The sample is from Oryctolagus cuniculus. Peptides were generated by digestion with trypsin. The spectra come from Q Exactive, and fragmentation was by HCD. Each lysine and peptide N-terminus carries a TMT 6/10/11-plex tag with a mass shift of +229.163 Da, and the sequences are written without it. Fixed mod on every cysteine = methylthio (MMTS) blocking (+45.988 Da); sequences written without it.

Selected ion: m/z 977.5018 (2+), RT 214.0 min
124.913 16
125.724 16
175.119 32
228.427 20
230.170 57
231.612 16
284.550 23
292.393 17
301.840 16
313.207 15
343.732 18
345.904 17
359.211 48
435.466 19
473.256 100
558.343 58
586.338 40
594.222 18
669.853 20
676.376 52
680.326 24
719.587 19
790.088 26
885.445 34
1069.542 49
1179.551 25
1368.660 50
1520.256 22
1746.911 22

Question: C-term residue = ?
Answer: R, that is, arginine.

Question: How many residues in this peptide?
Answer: Length: 15 residues.

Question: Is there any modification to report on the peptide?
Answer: The answer is no.

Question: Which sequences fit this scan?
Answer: ENLPSDYMVPIFSGR
Confidence: 0.99

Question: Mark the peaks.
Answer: y(1) = 175.119, cleaved tag = 230.170, b(1) = 359.211, b(2) = 473.256, a(3) = 558.343, b(3) = 586.338, int. PSDYM = 594.222, y(6) = 676.376, b(6) = 885.445, y(9) = 1069.542, b(8) = 1179.551, y(12) = 1368.660

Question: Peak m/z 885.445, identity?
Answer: m/z 885.445 is assigned as b(6), that is, the first 6 residues (ENLPSD), charge 1+.

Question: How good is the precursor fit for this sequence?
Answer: From the calculated m/z, 977.5007, an error of +1.1 ppm follows.